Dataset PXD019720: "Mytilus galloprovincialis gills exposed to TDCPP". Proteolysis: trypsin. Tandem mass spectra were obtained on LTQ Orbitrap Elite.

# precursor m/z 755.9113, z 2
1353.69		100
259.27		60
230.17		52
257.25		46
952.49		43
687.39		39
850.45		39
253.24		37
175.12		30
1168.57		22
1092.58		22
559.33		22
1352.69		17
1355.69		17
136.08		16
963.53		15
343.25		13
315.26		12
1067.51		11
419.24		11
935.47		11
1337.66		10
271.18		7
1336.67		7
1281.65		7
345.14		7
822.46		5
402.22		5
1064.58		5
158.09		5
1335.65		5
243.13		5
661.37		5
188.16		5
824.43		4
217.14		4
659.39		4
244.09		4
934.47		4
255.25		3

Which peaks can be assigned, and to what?
175.12 (y1+), 419.24 (y3+), 661.37 (y5+), 824.43 (y6+), 952.49 (y7+), 1067.51 (y8+), 1168.57 (y9+), 343.25 (b1+), 559.33 (b3+), 687.39 (b4+), 850.45 (b5+), 963.53 (b6+), 1092.58 (b7+), 158.09 (y1-NH3+), 271.18 (y2-NH3+), 402.22 (y3-NH3+), 934.47 (y7-H2O+), 935.47 (y7-NH3+), 315.26 (a1+), 659.39 (a4+), 822.46 (a5+), 1064.58 (a7+), 243.13 (internal LE), 244.09 (internal DQ), 345.14 (internal TDQ), 136.08 (imm Y), 230.17 (tag ion)

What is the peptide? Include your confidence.
1. [TMT6plex]-LTDQYLEMLR: 0.99

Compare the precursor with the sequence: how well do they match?
Error in ppm: +1.1 (calculated m/z 755.9105).